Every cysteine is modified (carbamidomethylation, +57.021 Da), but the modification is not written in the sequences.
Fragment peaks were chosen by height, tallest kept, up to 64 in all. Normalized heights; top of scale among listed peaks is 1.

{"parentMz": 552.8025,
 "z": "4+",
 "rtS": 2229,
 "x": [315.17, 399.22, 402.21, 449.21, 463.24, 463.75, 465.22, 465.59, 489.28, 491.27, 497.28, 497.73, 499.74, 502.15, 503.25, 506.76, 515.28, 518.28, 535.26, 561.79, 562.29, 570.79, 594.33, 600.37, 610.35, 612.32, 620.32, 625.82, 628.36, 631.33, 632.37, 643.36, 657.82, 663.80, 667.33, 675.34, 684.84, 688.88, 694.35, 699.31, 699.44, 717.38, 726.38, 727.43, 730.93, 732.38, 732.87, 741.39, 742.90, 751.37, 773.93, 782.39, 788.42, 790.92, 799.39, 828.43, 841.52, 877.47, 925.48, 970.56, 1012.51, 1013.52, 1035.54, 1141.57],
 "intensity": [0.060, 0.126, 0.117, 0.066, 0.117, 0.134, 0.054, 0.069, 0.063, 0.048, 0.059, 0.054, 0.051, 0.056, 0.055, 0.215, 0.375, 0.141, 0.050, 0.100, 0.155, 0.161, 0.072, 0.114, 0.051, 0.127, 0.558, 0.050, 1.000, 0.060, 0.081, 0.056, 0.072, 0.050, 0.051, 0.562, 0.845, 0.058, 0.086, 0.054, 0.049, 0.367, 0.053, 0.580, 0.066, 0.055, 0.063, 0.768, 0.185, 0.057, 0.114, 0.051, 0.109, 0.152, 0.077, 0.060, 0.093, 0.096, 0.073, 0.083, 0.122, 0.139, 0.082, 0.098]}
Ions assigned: {"628.36": "b(6)", "684.84": "y(12)^2", "741.39": "y(13)^2", "727.43": "b(7)", "675.34": "y(6)", "620.32": "y(11)^2", "515.28": "b(5)", "506.76": "y(9)^2", "570.79": "y(10)^2", "790.92": "y(14)^2", "1013.52": "y(9) isotope", "463.75": "y(8)^2 isotope", "1012.51": "y(9)", "463.24": "y(8)^2", "600.37": "a(6)", "788.42": "y(7)", "561.79": "y(10)-H2O^2", "925.48": "y(8)", "489.28": "y(4)", "732.87": "y(13)-NH3^2", "732.38": "y(13)-H2O^2", "610.35": "b(6)-H2O", "699.44": "a(7)"}
Candidate peptides:
* KDGTILVLEVQSHIGENTVR (about even, 50%)
* KDGTLLVLEVQSHIGENTVR (about even, 50%)
Observed mass: 2207.181 Da

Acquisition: Origin (species): Flavobacterium sp. F52. The sample: material: whole cells; medium: minimal A medium with glucose. The proteins had been digested by trypsin. Analysis was carried out on Orbitrap Fusion.